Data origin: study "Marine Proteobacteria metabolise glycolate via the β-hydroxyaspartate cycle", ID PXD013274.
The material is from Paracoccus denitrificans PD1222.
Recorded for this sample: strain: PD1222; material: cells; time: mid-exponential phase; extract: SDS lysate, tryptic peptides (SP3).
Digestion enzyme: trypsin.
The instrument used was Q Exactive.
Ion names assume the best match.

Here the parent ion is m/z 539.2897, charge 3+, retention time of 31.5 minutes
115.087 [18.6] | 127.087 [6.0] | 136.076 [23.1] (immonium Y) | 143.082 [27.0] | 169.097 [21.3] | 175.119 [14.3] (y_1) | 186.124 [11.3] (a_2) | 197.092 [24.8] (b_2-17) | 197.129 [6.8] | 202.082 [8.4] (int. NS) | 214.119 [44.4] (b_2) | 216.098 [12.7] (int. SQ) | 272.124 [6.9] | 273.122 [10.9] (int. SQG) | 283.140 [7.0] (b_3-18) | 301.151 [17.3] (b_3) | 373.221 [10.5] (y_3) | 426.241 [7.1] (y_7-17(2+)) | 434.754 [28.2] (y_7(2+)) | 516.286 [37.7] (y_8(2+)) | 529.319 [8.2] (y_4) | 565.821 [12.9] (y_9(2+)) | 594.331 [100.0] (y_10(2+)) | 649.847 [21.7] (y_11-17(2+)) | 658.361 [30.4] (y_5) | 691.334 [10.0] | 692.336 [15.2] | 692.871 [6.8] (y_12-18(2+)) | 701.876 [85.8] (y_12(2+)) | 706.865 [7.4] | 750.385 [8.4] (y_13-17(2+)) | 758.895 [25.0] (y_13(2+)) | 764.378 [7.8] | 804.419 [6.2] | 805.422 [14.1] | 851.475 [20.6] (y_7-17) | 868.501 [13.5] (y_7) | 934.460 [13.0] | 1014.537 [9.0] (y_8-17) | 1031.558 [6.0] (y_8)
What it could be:
1. VNSQGVYPIERPTR 99%
Calculated monoisotopic mass: 1614.8478 Da | Explained intensity: 79% | Bond coverage: 11 of 13 | Source protein: Polysaccharide export protein (Pden_1559, A1B2B5) | Position in protein: 192-205 | Measured neutral mass: 1614.847 Da | Order not shown by the fragments: P8-I9, P12-T13